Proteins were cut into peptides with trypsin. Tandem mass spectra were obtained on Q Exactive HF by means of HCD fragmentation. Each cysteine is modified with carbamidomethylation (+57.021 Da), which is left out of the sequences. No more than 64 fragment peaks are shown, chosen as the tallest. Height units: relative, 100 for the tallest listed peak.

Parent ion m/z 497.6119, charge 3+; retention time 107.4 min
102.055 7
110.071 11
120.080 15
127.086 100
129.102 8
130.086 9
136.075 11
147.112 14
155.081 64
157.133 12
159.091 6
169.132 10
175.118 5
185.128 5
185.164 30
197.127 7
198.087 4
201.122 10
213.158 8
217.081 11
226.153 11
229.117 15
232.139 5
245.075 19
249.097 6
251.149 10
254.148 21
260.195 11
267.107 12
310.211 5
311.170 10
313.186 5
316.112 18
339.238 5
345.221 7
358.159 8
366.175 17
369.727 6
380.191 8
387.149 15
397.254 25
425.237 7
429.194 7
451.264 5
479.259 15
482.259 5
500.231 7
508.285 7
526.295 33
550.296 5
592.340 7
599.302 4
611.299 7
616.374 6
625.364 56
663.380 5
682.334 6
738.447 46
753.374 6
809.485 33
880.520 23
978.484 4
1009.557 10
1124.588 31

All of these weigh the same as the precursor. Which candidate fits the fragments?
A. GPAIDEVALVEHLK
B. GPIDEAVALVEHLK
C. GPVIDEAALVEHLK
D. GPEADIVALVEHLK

Choice C (GPVIDEAALVEHLK). Count the b and y ions that match: 12 for A, 12 for B, 18 for C and 12 for D.

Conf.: very high
Interpreted peaks: E immonium at 102.06, H immonium at 110.07, a2 at 127.09, y1-H2O at 129.10, y1-NH3 at 130.09, y1 at 147.11, b2 at 155.08, AL-CO internal at 157.13, PV-CO internal at 169.13, AL internal at 185.13, VI-CO internal at 185.16, PV internal at 197.13, ID-CO internal at 201.12, VI internal at 213.16, DE-CO internal at 217.08, a3 at 226.15, ID internal at 229.12, DE internal at 245.08, EH-H2O internal at 249.10, HL internal at 251.15, b3 at 254.15, y2 at 260.20, EH internal at 267.11, PVI internal at 310.21, y5++ at 313.19, DEA internal at 316.11, IDE internal at 358.16, VEH internal at 366.18, y6++ at 369.73, EHL internal at 380.19, DEAA internal at 387.15, y3 at 397.25, PVID internal at 425.24, IDEA internal at 429.19, LVEH internal at 479.26, b5 at 482.26, y4-H2O at 508.29, y4 at 526.30, b6 at 611.30, y5 at 625.36, b7 at 682.33, y6 at 738.45, b8 at 753.37, y7 at 809.49, y8 at 880.52, y9 at 1009.56, y10 at 1124.59